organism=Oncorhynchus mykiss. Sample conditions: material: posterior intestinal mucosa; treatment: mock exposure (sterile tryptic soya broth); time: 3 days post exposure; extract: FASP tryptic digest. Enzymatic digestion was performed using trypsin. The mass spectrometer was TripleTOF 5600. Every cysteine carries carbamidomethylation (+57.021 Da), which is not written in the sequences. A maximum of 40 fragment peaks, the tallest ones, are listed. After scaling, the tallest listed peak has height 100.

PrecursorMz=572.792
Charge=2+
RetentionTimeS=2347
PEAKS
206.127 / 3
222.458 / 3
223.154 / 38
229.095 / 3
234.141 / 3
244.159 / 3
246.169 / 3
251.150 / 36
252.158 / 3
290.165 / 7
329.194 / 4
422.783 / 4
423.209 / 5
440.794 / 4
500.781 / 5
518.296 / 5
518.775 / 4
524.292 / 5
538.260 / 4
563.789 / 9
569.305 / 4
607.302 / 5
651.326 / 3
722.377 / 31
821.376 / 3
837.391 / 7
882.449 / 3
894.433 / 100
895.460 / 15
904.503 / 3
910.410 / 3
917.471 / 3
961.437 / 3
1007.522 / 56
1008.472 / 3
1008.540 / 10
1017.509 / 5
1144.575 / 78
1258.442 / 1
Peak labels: y4+ 538.260 | y6+ 722.377 | y8+ 894.433 | y9+ 1007.522 | b2+ 251.150 | b3-H2O+ 290.165 | a2+ 223.154 | p-H2O++ 563.789 | p+ 1144.575
Match: HLGDALEYAR (90%)
PTMs: none
Monoisotopic mass: 1143.5673 Da
Intensity explained: 74%
Bonds covered: 4 of 9
Stretches of unproven order: G3-D4, A5-L6, E7-R10